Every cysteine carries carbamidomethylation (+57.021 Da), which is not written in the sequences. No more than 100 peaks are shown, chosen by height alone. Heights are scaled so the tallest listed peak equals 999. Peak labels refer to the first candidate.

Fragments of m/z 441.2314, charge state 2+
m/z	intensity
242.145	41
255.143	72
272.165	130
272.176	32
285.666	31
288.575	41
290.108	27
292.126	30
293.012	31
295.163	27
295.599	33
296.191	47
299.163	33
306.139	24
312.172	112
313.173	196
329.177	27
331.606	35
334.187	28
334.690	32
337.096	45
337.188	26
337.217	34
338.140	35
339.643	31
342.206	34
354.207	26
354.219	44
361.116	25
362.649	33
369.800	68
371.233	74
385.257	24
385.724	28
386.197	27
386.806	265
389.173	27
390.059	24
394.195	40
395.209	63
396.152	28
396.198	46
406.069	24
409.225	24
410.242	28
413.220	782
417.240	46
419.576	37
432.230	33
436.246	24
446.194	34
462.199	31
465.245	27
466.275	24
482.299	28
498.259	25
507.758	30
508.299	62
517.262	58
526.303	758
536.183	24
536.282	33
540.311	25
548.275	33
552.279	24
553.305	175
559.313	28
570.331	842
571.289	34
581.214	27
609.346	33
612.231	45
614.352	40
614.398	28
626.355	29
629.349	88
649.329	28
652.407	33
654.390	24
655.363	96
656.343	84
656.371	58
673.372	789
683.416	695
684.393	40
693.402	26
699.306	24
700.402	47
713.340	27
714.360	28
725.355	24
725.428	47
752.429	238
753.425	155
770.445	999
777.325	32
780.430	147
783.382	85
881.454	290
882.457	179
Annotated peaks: 312.172: y2 | 413.220: y3 | 526.303: y4 | 673.372: y5 | 337.188: y5^2 | 395.209: y3-H2O | 396.198: y3-NH3 | 508.299: y4-H2O | 255.143: y4-NH3^2 | 655.363: y5-H2O | 656.343: y5-NH3 | 338.140: b3-H2O | 552.279: b5-H2O | 432.230: parent-H2O^2 | 881.454: parent | 656.371: y5-H2O isotope | 882.457: parent isotope
Possible peptides: {"(-17.03)-QPFLTHR": "99%"}
Mods: cyclisation to pyroglutamate on the N-terminus
Elemental formula: C41H60N12O10
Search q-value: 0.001
Taxon: Mus musculus
Measured neutral mass: 880.448 Da
Residues whose order the peaks leave open: Q1-P2, H6-R7

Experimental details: The biological material was derived from Mus musculus. Experimental condition: strain: C57BL/6; material: lung; extract: extracellular matrix. The proteins were cleaved with trypsin. MS/MS acquired on Q Exactive HF.